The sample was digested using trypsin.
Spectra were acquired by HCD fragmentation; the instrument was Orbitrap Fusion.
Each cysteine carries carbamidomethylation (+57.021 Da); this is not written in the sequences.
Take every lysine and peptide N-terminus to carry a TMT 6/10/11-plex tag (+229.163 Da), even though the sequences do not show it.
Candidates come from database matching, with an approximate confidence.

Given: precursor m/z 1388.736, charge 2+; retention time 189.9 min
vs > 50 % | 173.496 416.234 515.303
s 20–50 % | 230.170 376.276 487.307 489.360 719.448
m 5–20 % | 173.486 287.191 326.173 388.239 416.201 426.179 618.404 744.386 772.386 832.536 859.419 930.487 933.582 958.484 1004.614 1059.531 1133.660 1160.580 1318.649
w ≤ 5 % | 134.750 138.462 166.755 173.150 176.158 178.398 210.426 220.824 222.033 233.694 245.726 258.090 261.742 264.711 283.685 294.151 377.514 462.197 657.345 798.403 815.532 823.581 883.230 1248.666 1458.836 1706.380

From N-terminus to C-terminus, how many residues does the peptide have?
It has 22 residues.

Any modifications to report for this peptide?
No modifications to list.

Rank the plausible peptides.
GEVPCSVTTASPLDEATLTELK
Posterior probability: 0.99
Other contenders: none close

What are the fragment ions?
230.17  intact tag
258.09  int PC
287.19  b1
326.17  int EVP
376.28  y1
388.24  a2
416.23  b2
487.31  a3
489.36  y2
515.30  b3
618.40  y3
719.45  y4
744.39  a5
772.39  b5
832.54  y5
859.42  b6
930.49  a7
933.58  y6
958.48  b7
1004.61  y7
1059.53  b8
1133.66  y8
1160.58  b9
1318.65  b11
1458.84  y11

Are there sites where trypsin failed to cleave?
No.

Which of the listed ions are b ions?
b1, b2, b3, b5, b6, b7, b8, b9 and b11.

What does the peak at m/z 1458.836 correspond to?
Ion: y11. m/z: 1458.836. Corresponds to the last 11 residues (PLDEATLTELK), charge 1+.